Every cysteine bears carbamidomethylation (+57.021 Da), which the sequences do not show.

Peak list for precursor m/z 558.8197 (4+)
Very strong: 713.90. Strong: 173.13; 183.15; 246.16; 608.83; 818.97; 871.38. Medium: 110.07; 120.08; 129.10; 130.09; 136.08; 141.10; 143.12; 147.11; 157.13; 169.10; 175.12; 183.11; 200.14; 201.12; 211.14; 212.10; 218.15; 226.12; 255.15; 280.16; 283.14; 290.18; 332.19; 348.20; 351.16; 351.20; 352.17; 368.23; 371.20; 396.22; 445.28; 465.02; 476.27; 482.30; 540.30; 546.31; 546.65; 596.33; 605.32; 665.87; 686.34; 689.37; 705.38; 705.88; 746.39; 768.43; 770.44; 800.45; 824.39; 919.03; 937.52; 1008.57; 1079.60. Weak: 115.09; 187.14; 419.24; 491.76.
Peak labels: 110.07 (imm(H)), 129.10 (y1-H2O+), 130.09 (y1-NH3+), 141.10 (internal-PA-CO), 147.11 (y1+), 169.10 (internal-PA), 183.15 (internal-LP-CO), 200.14 (y2-H2O+), 201.12 (y2-NH3+), 211.14 (internal-LP), 212.10 (b3+), 218.15 (y2+), 226.12 (internal-GPA), 255.15 (a4+), 283.14 (b4+), 332.19 (y3+), 348.20 (internal-PLH), 368.23 (a5+), 396.22 (b5+), 445.28 (y4+), 476.27 (y13+++), 482.30 (internal-PALSL), 540.30 (y10++), 546.31 (y15+++), 546.65 (y15+++ isotope), 596.33 (b7+), 608.83 (y11++), 705.38 (y13-NH3++), 705.88 (y13-NH3++ isotope), 713.90 (y13++), 770.44 (y14++), 818.97 (y15++), 919.03 (y17++), 937.52 (y8+)
Candidate sequences:
1. GGPALSLPLPLHAAHNQLLNAK, probability 99%
Mods: none
Chemical formula: C101H166N30O27
Theoretical neutral mass: 2231.2539 Da
Intensity explained: 64%
Bonds covered: 13 of 21
Species: Homo sapiens

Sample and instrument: The origin of the sample is Homo sapiens. Fragmentation: HCD.